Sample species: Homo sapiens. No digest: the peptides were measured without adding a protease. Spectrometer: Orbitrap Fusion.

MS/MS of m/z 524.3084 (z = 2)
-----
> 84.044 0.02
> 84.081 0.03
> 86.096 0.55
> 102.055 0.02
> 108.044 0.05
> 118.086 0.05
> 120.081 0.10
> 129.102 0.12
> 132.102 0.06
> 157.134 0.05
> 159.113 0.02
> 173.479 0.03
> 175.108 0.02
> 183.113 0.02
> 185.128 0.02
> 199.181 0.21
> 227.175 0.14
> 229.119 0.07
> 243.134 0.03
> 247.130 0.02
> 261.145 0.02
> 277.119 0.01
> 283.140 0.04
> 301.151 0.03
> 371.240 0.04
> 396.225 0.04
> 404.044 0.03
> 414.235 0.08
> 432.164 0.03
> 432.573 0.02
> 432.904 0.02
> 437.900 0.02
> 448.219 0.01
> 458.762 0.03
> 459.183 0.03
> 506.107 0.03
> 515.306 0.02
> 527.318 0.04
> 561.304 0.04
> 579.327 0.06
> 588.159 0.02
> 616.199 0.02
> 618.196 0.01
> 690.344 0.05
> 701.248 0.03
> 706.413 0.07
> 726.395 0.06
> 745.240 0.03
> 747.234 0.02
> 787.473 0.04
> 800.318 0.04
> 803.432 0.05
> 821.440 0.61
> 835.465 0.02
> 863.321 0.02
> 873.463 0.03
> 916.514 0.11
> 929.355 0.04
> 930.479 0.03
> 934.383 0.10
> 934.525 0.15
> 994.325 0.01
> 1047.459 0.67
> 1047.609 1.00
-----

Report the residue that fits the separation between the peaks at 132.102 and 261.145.
The interval measures 129.043 and matches glutamate (E), residue mass 129.043.

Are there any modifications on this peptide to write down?
No, none to report.

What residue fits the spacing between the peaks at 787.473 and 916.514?
They sit 129.041 apart, and that matches glutamate (E) (residue mass 129.043).

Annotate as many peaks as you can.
[(132.102, "y1"), (261.145, "y2"), (706.413, "y6"), (821.440, "y7"), (934.525, "y8"), (227.175, "b2"), (527.318, "b5"), (787.473, "b7"), (916.514, "b8"), (458.762, "b8++"), (243.134, "y2-H2O"), (803.432, "y7-H2O"), (199.181, "a2"), (515.306, "precursor-H2O++"), (1047.609, "precursor"), (229.119, "internal-LD"), (277.119, "internal-FE"), (301.151, "internal-DGK"), (414.235, "internal-LDGK"), (84.044, "imm E-H2O"), (84.081, "imm K-NH3"), (86.096, "imm L/I"), (102.055, "imm E"), (120.081, "imm F")]

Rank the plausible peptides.
ILDGKIFEL (prob. 99%)

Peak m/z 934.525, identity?
Ion: y8. m/z: 934.525. Corresponds to the last 8 residues (LDGKIFEL), charge 1+.

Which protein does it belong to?
Homer protein homolog 1 (HOMER1, Q86YM7), residues 332 to 340.